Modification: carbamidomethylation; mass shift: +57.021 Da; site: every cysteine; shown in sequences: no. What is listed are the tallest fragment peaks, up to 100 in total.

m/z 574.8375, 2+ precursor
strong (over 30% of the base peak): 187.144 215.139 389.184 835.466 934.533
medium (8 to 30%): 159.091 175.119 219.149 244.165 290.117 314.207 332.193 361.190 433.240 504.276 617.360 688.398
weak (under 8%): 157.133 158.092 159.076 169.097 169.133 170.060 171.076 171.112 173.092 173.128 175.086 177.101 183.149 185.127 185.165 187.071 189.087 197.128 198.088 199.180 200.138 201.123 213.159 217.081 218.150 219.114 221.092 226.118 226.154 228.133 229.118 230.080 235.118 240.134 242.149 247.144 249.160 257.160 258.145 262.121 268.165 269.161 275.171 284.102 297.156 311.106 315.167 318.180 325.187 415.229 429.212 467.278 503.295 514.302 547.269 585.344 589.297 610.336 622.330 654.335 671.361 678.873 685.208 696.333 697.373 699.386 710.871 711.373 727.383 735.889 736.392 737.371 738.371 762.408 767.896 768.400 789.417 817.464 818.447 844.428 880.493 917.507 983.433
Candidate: TIVFALATGQK
Reliability: confident
Alternative assignments: none close
Elemental formula: C53H89N13O15; Theoretical neutral mass: 1147.6601 Da; Precursor mass error: +0.3 ppm; Residues the ladder does not order: T1-I2, Q10-K11
Fragment assignments: 157.133 (internal-AL-CO) | 159.076 (internal-TG) | 173.092 (internal-AT) | 185.127 (internal-AL) | 185.165 (internal-IV-CO) | 187.144 (a2) | 197.128 (b2-H2O) | 213.159 (internal-IV) | 215.139 (b2) | 219.114 (internal-FA) | 219.149 (internal-VF-CO) | 247.144 (internal-VF) | 257.160 (y2-H2O) | 258.145 (y2-NH3) | 275.171 (y2) | 314.207 (b3) | 315.167 (y3-NH3) | 318.180 (internal-VFA) | 332.193 (y3) | 415.229 (y4-H2O) | 433.240 (y4) | 504.276 (y5) | 514.302 (b5-H2O) | 617.360 (y6) | 688.398 (y7) | 818.447 (y8-NH3) | 835.466 (y8) | 917.507 (y9-NH3) | 934.533 (y9)

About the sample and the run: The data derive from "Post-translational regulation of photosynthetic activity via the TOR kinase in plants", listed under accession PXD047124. In terms of species, the sample is from Nicotiana benthamiana. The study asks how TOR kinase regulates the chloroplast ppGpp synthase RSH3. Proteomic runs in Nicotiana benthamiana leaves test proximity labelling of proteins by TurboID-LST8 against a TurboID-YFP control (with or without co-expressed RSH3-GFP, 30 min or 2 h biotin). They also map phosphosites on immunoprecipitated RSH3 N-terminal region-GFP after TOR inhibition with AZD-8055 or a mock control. Conditions of this sample: material: leaf; treatment: biotin labelling; time: 2 h; extract: streptavidin enrichment of biotinylated proteins. Enzyme used for proteolysis: trypsin. Instrument = Q Exactive; fragmentation = HCD.